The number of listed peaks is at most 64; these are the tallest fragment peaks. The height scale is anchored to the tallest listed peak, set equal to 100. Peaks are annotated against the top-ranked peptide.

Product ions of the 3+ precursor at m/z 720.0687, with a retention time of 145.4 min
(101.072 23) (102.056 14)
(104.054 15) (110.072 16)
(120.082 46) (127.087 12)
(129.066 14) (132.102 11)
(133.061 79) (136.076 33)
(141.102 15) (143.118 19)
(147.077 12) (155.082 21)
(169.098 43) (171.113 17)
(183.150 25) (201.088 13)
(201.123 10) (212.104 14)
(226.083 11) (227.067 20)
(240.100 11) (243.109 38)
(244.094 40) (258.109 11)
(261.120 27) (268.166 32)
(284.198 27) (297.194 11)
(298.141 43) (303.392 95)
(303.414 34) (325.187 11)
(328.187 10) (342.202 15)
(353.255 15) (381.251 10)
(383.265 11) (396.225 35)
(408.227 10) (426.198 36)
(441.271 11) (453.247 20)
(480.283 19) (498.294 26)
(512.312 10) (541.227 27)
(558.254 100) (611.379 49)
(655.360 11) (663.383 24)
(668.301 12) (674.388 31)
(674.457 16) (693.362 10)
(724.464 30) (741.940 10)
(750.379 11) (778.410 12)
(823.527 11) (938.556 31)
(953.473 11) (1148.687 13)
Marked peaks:
y1: 133.061
y2: 261.120
y5: 558.254
y9: 953.473
b2: 171.113
b3: 284.198
b4: 383.265
b5: 498.294
b6: 611.379
b7: 724.464
b8: 823.527
b9: 938.556
b11: 1148.687
y2-H2O: 243.109
y2-NH3: 244.094
y5-NH3: 541.227
y6-H2O: 668.301
b5-H2O: 480.283
a2: 143.118
internal-GPG: 212.104
internal-PLG: 268.166
internal-PAE: 298.141
internal-LGPG: 325.187
internal-IVD: 328.187
internal-DLL: 342.202
internal-PGLQ: 396.225
internal-QPAE: 426.198
internal-IVDL: 441.271
immonium Q: 101.072
immonium E: 102.056
Proposed peptide: LGIVDLLVDPLGPGLQPAEQN
Confidence: 0.99
Modifications: none
Intensity explained: 55%
Bonds covered: 13 of 20
Protein match: Trifunctional enzyme subunit alpha, mitochondrial (Mtpalpha, Q9V397)
Organism: Drosophila melanogaster
Cleavage: one end was not made by the enzyme
Residues the ladder does not order: L1-G2, P10-L11, P13-Q16, P17-E19

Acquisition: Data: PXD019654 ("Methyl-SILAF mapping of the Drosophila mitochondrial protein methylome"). organism=Drosophila melanogaster. Enzyme: trypsin. The peptide ions were fragmented by HCD.